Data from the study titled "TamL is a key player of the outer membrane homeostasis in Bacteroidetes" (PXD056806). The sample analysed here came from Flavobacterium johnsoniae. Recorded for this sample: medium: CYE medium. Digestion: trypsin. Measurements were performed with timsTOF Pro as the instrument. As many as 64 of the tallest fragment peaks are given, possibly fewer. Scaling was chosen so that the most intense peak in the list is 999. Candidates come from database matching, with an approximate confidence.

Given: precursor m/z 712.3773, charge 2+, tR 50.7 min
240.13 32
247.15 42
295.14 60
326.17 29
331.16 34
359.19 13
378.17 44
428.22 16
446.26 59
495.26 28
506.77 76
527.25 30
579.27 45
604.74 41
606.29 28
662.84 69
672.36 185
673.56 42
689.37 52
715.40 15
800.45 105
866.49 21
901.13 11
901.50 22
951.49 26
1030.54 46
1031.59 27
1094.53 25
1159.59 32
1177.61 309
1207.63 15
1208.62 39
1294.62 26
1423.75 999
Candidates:
- VFFETKPEDLAK | 0.99
PTMs: none | Chemical formula: C67H102N14O20 | Calculated monoisotopic mass: 1422.7395 Da | Intensity explained: 76% | Backbone bonds with an ion: 7 of 11 | Observed mass: 1422.740 Da | Order not shown by the fragments: P7-E8, D9-K12
Annotation: 247.15 b2 | 378.17 int. FET | 446.26 y4 | 506.77 y9-H2O(2+) | 606.29 b5-H2O | 662.84 y11(2+) | 672.36 y6 | 800.45 y7 | 901.50 y8 | 1030.54 y9 | 1159.59 y10-H2O | 1177.61 y10 | 1423.75 precursor